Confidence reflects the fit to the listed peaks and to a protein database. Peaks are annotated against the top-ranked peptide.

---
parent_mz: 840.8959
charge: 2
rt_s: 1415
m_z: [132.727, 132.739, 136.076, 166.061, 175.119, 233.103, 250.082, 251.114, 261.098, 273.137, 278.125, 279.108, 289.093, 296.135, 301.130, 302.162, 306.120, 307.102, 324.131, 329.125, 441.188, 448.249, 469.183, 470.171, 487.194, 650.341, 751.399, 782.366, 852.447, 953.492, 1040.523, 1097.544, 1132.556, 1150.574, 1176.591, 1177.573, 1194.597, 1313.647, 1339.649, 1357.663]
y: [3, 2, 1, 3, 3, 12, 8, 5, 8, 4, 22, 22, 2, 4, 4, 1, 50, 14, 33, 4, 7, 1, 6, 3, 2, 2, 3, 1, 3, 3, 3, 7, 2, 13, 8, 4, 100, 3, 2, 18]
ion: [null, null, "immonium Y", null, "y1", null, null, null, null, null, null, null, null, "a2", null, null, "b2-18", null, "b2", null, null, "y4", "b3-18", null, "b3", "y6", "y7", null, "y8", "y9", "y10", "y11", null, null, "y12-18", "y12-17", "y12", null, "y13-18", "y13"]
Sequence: EH(+57.02)YPGSTTTTTATTR
How sure: 35%
Runners-up: (+57.02)-EHYPGSTTTTTATTR - 30%; E(+57.02)HYPGSTTTTTATTR - 10%
The site of the modification is ambiguous.

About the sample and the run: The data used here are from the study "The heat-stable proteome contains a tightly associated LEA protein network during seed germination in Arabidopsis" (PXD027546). Species sampled: Arabidopsis thaliana. Conditions of this sample: strain: Col-0; genotype: wild type; extract: heat-stable protein fraction. Cleavage enzyme: trypsin. Mass spectrometer: Q Exactive HF. Fragmentation method: HCD.